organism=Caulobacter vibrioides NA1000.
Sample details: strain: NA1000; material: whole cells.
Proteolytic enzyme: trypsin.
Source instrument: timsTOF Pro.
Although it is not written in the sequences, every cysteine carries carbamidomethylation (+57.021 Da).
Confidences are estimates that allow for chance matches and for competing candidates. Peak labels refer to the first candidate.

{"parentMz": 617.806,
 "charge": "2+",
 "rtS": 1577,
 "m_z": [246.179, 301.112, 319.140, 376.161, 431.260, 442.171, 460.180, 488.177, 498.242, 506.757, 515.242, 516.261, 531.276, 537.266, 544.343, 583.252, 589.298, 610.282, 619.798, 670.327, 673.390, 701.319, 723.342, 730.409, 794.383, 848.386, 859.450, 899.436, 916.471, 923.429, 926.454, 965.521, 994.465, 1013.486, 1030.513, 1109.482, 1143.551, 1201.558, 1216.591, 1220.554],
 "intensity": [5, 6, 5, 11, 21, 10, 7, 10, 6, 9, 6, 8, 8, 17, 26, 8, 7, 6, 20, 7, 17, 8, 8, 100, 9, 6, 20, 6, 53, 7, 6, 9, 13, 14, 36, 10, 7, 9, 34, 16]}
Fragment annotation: 246.18 -> y2+, 431.26 -> y4+, 544.34 -> y5+, 673.39 -> y6+, 730.41 -> y7+, 859.45 -> y8+, 916.47 -> y9+, 1030.51 -> y10+, 589.30 -> y11++, 319.14 -> b3+, 376.16 -> b4+, 1013.49 -> y10-NH3+, 506.76 -> y10-H2O++, 488.18 -> b5-NH3+, 301.11 -> int(NGE)
Best hit: GFNGEGEINAVK
Confidence: 99%
Modified residues: none
Theoretical neutral mass: 1233.5990 Da
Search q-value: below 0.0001
Source protein: TonB-dependent receptor (CCNA_01859, A0A0H3C8C8)
Protein positions: 104-115
Protein's organism: Caulobacter vibrioides